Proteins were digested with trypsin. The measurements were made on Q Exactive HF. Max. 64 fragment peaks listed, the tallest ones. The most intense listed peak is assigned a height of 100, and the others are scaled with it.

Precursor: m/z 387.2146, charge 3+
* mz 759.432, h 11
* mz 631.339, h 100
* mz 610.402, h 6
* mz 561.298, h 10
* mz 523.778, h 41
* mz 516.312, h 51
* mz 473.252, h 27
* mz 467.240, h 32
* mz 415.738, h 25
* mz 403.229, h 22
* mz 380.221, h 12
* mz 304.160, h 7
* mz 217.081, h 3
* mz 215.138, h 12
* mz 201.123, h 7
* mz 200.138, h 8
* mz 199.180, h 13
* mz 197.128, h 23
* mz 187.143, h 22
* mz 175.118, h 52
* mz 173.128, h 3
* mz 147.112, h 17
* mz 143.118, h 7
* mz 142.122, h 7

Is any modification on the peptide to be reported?
Yes. The peptide carries the following: deamidation on N3 and deamidation on N6.

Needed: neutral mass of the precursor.
It comes to 1158.622 Da, via (m/z − 1.00728) × 3.

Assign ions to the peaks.
y1 +R at 175.118, y2 +E at 304.160, y3 +V at 403.229, y4 +L at 516.312, y5 +N[+0.9840] at 631.339, y6 +K at 759.432, y6(2+) at 380.221, y7(2+) +A at 415.738, y8(2+) +N[+0.9840] at 473.252, y9(2+) +T at 523.778, b2 +LT at 215.138, b2-H2O at 197.128, a2 at 187.143, int. AK at 200.138, int. TN[+0.9840] at 217.081

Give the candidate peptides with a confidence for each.
LTN[+0.9840]AKN[+0.9840]LVER, firm

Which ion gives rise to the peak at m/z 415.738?
The identity of the m/z 415.738 peak is y7(2+): the last 7 residues (AKNLVER), charge 2+.

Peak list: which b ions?
b2.

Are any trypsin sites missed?
Cleavage was missed after K5, for a total of 1.